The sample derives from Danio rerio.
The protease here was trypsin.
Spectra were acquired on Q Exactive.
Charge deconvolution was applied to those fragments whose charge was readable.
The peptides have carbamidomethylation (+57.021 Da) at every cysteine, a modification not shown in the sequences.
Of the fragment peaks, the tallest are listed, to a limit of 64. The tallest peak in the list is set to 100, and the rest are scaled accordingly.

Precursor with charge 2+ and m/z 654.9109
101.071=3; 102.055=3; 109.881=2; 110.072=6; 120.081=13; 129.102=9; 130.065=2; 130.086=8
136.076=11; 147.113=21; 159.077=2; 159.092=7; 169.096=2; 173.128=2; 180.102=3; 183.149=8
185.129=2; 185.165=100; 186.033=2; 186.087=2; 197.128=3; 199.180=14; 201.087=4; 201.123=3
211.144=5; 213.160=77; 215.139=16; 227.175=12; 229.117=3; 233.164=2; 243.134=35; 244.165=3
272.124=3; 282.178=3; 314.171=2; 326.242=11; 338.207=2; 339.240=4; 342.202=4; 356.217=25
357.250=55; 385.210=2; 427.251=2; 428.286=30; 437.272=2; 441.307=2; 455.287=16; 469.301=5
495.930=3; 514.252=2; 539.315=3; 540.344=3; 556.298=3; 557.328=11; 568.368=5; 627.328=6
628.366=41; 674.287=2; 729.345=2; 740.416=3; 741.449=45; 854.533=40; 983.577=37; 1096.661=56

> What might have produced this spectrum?
- VILELIAEAPIK - 99%

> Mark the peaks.
102.055 imm E, 129.102 y1-H2O, 130.086 y1-NH3, 147.113 y1, 169.096 int(AP), 183.149 int(PI-CO), 185.129 int(IA), 185.165 a2, 199.180 int(IL-CO), 201.087 int(AE), 211.144 int(PI), 213.160 b2, 215.139 int(LE-CO), 227.175 int(IL), 243.134 int(LE), 272.124 int(AEA), 314.171 int(IAE), 326.242 b3, 338.207 int(ILE-H2O), 339.240 y3-H2O, 356.217 int(ILE), 357.250 y3, 385.210 int(IAEA), 427.251 int(ELIA), 428.286 y4, 437.272 b4-H2O, 455.287 b4, 469.301 int(ILEL), 539.315 y5-H2O, 557.328 y5, 568.368 b5, 628.366 y6, 741.449 y7, 854.533 y8, 983.577 y9, 1096.661 y10

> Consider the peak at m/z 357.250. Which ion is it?
m/z 357.250 represents y3, namely the last 3 residues (PIK), charge 1+.